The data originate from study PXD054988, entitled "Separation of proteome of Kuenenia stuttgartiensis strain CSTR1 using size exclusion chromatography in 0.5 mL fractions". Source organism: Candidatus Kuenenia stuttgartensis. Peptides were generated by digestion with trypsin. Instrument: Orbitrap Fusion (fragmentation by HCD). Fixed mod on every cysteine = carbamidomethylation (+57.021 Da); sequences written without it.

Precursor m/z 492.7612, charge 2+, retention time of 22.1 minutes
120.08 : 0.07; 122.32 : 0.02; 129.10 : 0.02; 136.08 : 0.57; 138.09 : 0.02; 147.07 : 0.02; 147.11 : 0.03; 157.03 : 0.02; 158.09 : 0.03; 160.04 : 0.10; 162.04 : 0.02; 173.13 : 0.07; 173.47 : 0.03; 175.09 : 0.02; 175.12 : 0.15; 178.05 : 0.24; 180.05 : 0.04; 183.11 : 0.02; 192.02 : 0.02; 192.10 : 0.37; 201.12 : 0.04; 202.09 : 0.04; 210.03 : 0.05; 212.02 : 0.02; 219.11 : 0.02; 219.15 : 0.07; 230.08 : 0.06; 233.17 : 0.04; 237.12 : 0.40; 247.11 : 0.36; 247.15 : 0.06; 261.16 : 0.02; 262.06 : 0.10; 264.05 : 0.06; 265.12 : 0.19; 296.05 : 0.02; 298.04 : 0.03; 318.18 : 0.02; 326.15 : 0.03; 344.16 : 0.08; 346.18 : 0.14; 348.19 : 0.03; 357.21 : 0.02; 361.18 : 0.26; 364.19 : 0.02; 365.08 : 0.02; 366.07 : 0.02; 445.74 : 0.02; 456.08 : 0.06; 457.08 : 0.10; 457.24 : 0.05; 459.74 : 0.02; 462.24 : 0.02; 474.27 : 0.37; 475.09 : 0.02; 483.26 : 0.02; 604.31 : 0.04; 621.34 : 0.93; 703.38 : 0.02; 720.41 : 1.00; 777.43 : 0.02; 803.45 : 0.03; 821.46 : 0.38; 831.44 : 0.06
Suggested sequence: YTVFIGER (high, 99%)
Chemical formula: C46H69N11O13 | Calculated monoisotopic mass: 983.5076 Da | Mass error: +0.2 ppm | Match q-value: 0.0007 | Observed mass: 983.508 Da | Order taken from the database: G6-E7
Annotation:
120.08	F immonium
136.08	Y immonium
158.09	y1-NH3
173.13	internal TV-CO
175.12	y1
183.11	internal TV-H2O
201.12	internal TV
219.15	internal VF-CO
233.17	internal FI-CO
237.12	a2
247.11	b2-H2O
247.15	internal VF
261.16	internal FI
265.12	b2
318.18	internal FIG
344.16	y3-NH3
346.18	b3-H2O
348.19	internal TVF
361.18	y3
364.19	b3
457.24	y4-NH3
474.27	y4
604.31	y5-NH3
621.34	y5
703.38	y6-NH3
720.41	y6
803.45	y7-H2O
821.46	y7